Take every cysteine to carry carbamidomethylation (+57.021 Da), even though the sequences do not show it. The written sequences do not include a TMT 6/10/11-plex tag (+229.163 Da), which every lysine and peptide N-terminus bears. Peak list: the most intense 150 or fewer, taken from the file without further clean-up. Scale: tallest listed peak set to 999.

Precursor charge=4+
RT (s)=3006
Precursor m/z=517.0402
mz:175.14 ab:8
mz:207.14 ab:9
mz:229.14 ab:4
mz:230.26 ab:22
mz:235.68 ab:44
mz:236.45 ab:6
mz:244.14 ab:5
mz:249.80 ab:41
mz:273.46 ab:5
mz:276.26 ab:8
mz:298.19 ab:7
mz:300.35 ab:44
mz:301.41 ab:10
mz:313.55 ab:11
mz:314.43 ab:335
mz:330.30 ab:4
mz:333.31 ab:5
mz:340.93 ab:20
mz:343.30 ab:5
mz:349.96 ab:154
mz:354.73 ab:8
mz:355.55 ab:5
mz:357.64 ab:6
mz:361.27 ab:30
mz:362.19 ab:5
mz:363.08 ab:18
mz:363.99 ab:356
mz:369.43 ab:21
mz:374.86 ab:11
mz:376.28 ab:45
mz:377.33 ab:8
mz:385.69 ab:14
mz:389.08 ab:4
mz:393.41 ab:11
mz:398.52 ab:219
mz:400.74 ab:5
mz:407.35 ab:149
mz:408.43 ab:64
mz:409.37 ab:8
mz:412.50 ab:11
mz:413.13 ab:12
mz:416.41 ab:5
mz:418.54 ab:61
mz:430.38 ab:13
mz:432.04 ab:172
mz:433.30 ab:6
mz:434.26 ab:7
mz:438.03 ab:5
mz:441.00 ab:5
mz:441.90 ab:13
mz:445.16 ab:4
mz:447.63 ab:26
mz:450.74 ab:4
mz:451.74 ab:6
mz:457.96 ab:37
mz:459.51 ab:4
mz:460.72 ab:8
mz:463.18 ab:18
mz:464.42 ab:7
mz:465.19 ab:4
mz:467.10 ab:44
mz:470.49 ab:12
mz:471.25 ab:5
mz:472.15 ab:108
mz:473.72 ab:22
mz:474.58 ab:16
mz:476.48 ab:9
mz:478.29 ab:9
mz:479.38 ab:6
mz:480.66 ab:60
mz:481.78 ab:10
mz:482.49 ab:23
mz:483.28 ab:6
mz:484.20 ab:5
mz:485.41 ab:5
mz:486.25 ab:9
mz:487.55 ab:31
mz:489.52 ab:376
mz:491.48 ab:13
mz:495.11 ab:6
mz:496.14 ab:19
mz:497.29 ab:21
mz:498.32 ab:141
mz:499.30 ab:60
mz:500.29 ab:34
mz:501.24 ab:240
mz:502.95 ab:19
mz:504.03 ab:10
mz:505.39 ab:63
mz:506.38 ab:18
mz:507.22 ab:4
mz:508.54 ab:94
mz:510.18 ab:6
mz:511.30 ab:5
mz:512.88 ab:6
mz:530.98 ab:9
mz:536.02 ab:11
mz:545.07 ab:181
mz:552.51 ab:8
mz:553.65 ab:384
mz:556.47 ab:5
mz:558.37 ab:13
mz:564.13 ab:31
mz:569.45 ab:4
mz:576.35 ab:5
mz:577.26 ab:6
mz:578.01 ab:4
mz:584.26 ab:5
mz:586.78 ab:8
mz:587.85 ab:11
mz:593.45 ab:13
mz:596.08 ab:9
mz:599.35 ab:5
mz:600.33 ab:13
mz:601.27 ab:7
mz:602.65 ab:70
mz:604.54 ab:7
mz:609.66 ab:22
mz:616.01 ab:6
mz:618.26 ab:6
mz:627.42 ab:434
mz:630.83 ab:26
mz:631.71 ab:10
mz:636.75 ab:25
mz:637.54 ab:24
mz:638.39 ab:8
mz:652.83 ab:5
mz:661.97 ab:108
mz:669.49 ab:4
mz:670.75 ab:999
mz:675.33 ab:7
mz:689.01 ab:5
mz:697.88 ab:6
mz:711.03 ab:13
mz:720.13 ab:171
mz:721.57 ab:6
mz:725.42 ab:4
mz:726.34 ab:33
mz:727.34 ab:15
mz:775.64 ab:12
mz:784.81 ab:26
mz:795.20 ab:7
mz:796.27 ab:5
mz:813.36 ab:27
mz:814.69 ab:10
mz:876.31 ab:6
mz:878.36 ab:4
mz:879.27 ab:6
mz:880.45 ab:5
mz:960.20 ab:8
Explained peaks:
249.80	b2²⁺
314.43	b3²⁺
361.27	b1
362.19	b1 13C
363.99	b4²⁺
376.28	y1
377.33	y1 13C
398.52	b5-H2O²⁺
407.35	b5²⁺
432.04	y3²⁺
489.52	y4²⁺
498.32	b2
499.30	b2 13C
505.39	y2
506.38	y2 13C
545.07	b7²⁺
553.65	y5²⁺
670.75	y7²⁺
720.13	y8²⁺
726.34	b4
727.34	b4 13C
813.36	b5
Shortlist:
#1 MHEVSFQDKEK (confidence 99%)
Modified residues: only the fixed ones
Theoretical neutral mass: 2064.1282 Da
Precursor error: +1.7 ppm
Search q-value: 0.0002
Source protein: Kinesin heavy chain isoform 5C (KIF5C, O60282)
Position in protein: 677-687
Neutral mass: 2064.132 Da

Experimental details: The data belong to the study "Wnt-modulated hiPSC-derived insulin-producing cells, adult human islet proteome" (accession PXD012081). The sample is from Homo sapiens. Recorded for this sample: run type: fraction series; material: hiPSC-derived pancreatic endocrine cells and adult pancreatic islets (mixed in TMT pool); extract: basic pH reversed-phase peptide fraction. Protease for the digest: trypsin. Instrument and fragmentation method: Orbitrap Fusion, CID. MS2 resolution: low (0.5 m/z tolerance).